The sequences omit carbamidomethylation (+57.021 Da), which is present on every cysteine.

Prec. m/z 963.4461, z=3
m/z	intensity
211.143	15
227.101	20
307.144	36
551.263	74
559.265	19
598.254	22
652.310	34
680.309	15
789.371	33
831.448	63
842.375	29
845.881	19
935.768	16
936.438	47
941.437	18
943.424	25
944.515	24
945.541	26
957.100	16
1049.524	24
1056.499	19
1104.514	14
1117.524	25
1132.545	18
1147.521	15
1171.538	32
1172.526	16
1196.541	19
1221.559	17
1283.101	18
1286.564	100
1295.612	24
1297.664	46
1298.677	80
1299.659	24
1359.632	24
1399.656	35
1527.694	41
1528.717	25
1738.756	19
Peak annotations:
307.144  y2 +CK
551.263  y4 +PF
652.310  y5 +T
789.371  y6 +H
936.438  y7 +F
1049.524  y8 +I
598.254  b6-18
842.375  b8-18
943.424  b9-18
1171.538  b11-18
1172.526  b11-17
1286.564  b12-18
1399.656  b13-18
1527.694  b14-18
845.881  b15-18^2
1283.101  b22-17^2
Interpretation: Q[Deamidated]AGSDRPFTLDDLQYMIFHTPFCK (0.85)
Modified residues: deamidation on Q1; Molecular formula: C130H190N32O39S2; Calculated mass: 2887.3309 Da; Precursor mass error: -5.0 ppm; Cleavages seen: 6 of 23; Source protein: Hydroxymethylglutaryl-CoA synthase, mitochondrial (HMGCS2, P54868); Location: 283-306; Taxon: Homo sapiens; Observed mass: 2887.316 Da; Order taken from the database: Q1-M16, P21-F22, C23-K24

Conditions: Sample origin: Homo sapiens. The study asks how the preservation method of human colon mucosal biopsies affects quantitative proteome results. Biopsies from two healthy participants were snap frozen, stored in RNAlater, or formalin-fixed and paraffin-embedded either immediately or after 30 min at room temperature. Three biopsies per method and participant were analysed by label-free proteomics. Experimental condition: material: colon mucosal biopsy (sigmoid colon); clinical group: healthy; treatment: snap frozen; time: 0 min before stabilization; method: label-free nanoLC-MS/MS, Q Exactive Plus, positive HCD. Proteins were cut into peptides with trypsin. Method used for fragmentation: HCD.